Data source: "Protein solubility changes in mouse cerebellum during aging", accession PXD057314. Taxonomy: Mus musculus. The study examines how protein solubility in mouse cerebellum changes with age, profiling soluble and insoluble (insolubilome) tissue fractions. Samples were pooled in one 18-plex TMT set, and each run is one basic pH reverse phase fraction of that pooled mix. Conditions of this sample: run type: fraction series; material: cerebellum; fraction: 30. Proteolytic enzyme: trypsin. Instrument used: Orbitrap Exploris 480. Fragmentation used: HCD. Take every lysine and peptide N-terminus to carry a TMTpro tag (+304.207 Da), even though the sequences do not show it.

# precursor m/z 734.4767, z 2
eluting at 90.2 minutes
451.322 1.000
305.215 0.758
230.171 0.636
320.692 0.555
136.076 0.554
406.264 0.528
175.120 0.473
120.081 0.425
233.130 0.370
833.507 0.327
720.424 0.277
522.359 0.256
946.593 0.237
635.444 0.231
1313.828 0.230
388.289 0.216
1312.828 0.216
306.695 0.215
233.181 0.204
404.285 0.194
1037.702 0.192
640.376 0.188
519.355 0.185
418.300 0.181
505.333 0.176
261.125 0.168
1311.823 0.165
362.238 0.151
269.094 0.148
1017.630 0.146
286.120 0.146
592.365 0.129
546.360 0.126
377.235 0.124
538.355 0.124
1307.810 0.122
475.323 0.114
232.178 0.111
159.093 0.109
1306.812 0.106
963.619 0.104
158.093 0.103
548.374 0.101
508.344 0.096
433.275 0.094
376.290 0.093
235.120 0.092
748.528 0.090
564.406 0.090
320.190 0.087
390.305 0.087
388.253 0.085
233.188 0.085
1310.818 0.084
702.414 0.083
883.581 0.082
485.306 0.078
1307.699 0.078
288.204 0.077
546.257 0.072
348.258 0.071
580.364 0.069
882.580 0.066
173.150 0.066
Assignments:
451.322: y(1)
522.359: y(2)
635.444: y(3)
748.528: y(4)
963.619: y(6)
406.264: b(1)
505.333: b(2)
592.365: b(3)
720.424: b(4)
833.507: b(5)
946.593: b(6)
1017.630: b(7)
702.414: b(4)-18
305.215: whole tag
Proposed sequence: TVSQLLAK 0.99
Modified residues: only the fixed ones; Monoisotopic mass: 1466.9318 Da; Precursor mass error: +4.8 ppm; Intensity explained: 34%; Bond coverage: 7 of 7; Protein match: Semaphorin-4D (Sema4d, O09126); Position in protein: 634-641; Taxon: Mus musculus; Measured neutral mass: 1466.939 Da